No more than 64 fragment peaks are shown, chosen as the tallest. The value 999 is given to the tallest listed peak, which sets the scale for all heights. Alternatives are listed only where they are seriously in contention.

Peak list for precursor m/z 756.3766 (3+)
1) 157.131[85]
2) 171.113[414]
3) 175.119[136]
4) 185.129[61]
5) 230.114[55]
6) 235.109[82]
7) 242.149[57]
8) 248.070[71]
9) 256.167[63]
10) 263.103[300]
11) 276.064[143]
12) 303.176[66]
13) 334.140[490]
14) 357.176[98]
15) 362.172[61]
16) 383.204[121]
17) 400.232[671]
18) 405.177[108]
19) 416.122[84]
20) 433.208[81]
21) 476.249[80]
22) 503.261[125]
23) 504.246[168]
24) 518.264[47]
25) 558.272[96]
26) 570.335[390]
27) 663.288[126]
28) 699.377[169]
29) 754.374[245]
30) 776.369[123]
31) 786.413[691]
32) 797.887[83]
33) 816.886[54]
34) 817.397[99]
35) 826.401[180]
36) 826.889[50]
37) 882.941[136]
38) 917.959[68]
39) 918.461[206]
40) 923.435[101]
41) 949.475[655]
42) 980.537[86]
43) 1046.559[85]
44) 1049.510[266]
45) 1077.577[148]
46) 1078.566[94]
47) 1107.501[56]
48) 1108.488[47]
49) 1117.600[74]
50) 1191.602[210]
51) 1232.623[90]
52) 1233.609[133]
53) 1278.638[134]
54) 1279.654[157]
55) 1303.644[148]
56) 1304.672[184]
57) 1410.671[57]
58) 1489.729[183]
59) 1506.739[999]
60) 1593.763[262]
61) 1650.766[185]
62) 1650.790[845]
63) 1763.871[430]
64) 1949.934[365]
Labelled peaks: 171.113: b2; 175.119: y1; 185.129: internal AL; 235.109: internal FD-CO; 242.149: internal ALG; 263.103: internal FD; 303.176: y3; 334.140: internal FDA; 357.176: internal DALG; 362.172: internal VFD; 383.204: y4-NH3; 400.232: y4; 433.208: b4; 476.249: a5; 504.246: b5; 558.272: internal PMSNK; 570.335: y6; 699.377: y7; 776.369: b15-NH3 2+; 786.413: y8; 816.886: y16-H2O 2+; 817.397: y16-NH3 2+; 917.959: y18 2+; 949.475: y9; 1077.577: y10; 1191.602: y11; 1278.638: y12; 1489.729: y14-NH3; 1506.739: y14; 1593.763: y15; 1650.790: y16; 1763.871: y17; 1949.934: y19
Peptide: AVFDALGSPMSNKYSEGLPGAR (very high, 99%)
Elemental formula: C99H155N27O32S | Calculated mass: 2266.1052 Da | Precursor error: +1.2 ppm | Intensity explained: 71% | Bonds covered: 17 of 21 | Protein's organism: Sordaria macrospora

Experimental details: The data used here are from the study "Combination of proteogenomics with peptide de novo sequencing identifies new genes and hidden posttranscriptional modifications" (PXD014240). Sampled organism(s): Sordaria macrospora. Sample details: strain: R19027 (wild type); genotype: wild type; genome: PRJNA391581; material: mycelium; time: 7 days; medium: BMM liquid medium; method: trypsin digestion, pH 8. The peptides come from proteins digested with trypsin.